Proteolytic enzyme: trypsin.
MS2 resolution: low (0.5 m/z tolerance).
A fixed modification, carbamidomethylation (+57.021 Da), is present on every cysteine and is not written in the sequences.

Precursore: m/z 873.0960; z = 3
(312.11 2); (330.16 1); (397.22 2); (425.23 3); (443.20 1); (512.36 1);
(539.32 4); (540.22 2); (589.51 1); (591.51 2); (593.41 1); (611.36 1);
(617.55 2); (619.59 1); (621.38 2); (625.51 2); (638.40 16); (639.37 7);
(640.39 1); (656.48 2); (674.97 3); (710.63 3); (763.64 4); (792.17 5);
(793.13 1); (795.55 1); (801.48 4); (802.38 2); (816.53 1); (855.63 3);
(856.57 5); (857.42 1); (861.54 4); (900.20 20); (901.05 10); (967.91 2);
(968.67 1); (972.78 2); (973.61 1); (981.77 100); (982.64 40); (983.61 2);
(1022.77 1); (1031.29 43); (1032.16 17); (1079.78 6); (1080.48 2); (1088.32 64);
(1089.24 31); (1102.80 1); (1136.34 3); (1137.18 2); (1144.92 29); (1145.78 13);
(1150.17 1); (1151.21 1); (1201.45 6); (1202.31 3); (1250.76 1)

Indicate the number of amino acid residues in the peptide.
A total of 22 residues.

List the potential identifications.
ESILNVYSEYAVMSEEEIKLDR
Probability correct: 0.99

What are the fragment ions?
y10(2+) 625.51
y11(2+) 674.97
y12(2+) 710.63
y13(2+) 792.17
y14(2+) 856.57
y15(2+) 900.20
y16(2+) 981.77
y17(2+) 1031.29
y18(2+) 1088.32
y19(2+) 1144.92
y19(3+) 763.64
y20(2+) 1201.45
b3-H2O 312.11
b4-H2O 425.23
b5-H2O 539.32
b6-H2O 638.40

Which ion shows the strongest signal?
m/z 981.77 is labelled y16(2+), which refers to the last 16 residues (YSEYAVMSEEEIKLDR), charge 2+.